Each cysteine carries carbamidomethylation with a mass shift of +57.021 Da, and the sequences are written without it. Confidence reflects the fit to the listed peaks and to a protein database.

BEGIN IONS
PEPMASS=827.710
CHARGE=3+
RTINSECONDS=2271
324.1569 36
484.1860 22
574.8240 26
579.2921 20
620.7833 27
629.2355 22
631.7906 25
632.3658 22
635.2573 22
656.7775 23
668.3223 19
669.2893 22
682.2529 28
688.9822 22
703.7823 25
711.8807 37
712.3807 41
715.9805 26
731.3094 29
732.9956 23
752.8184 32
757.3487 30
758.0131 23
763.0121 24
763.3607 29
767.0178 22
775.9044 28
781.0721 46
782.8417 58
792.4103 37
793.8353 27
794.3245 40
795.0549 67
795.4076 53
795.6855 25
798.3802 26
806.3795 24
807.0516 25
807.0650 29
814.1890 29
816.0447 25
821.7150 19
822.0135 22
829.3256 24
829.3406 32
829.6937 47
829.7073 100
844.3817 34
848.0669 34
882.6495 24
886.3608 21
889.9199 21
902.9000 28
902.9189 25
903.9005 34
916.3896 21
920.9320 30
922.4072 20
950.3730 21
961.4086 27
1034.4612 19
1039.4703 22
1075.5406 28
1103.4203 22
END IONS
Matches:
#1 LSSESHHGGS(+79.97)PIHWVLPAGM(+15.99)SAK, tentative, 40%
#2 LS(+79.97)SESHHGGSPIHWVLPAGM(+15.99)SAK, speculative, 5%
#3 LSS(+79.97)ESHHGGSPIHWVLPAGM(+15.99)SAK, speculative, 5%
#4 LSSES(+79.97)HHGGSPIHWVLPAGM(+15.99)SAK, speculative, 5%
#5 something else, tentative, 45%
Observed mass: 2480.108 Da
Ion assignments (first sequence): 635.2573 -> b12^2, 703.7823 -> b13^2, 711.8807 -> y13^2, 712.3807 -> y13^2 iso1, 795.0549 -> prec-H3PO4^3, 806.3795 -> prec-CH4SO^3, 821.7150 -> prec-H2O^3, 902.9189 -> b16^2, 920.9320 -> y17^2, 961.4086 -> b10-H3PO4, 1075.5406 -> y10

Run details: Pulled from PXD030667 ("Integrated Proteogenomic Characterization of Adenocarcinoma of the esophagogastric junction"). This one is from Homo sapiens. Proteogenomic study of adenocarcinoma of the esophagogastric junction (AEG), profiling the proteome and phosphoproteome of tumor tissues and paired normal adjacent tissues from 103 untreated patients. Tumor versus normal differences and proteomic subtypes of tumors were examined. Digestion of the proteins employed trypsin. These spectra were measured on autoflex.